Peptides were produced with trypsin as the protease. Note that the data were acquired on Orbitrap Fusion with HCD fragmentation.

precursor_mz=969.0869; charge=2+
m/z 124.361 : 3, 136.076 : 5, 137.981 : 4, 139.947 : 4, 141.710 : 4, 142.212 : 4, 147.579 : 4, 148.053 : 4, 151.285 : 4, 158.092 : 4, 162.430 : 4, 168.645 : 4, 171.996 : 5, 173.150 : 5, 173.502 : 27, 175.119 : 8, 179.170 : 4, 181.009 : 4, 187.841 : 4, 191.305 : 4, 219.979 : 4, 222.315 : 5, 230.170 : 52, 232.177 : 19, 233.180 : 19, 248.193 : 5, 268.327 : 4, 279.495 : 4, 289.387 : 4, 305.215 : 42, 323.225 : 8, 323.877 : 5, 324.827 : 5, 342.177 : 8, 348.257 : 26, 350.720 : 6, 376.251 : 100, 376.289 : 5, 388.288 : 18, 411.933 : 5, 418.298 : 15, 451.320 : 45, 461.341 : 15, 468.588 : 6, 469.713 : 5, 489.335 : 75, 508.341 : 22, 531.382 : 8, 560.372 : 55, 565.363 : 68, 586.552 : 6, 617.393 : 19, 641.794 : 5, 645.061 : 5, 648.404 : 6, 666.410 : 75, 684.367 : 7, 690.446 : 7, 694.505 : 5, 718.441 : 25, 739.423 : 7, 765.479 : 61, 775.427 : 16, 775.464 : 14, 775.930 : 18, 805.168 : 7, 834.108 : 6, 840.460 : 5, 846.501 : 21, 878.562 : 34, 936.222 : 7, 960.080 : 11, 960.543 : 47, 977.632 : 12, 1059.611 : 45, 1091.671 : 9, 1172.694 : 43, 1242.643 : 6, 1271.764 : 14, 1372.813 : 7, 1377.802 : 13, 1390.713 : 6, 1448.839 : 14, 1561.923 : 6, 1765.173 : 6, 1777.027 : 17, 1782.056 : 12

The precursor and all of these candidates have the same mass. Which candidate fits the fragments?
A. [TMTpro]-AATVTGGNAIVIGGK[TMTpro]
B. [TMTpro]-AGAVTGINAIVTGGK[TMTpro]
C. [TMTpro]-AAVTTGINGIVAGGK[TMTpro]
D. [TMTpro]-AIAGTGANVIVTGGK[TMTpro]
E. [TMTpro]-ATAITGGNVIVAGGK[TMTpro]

D
Number of matched b and y ions: 6 for A, 12 for B, 6 for C, 23 for D and 6 for E.

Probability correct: 99%
Ion assignments: 451.320: y1 | 508.341: y2 | 565.363: y3 | 666.410: y4 | 765.479: y5 | 878.562: y6 | 977.632: y7 | 1091.671: y8 | 1377.802: y12 | 1448.839: y13 | 1561.923: y14 | 376.251: b1 | 489.335: b2 | 560.372: b3 | 617.393: b4 | 718.441: b5 | 775.464: b6 | 846.501: b7 | 960.543: b8 | 1059.611: b9 | 1172.694: b10 | 1271.764: b11 | 1372.813: b12 | 648.404: y4-H2O | 348.257: a1 | 461.341: a2 | 690.446: a5 | 960.080: p-H2O++ | 342.177: internal-GANV | 305.215: intact tag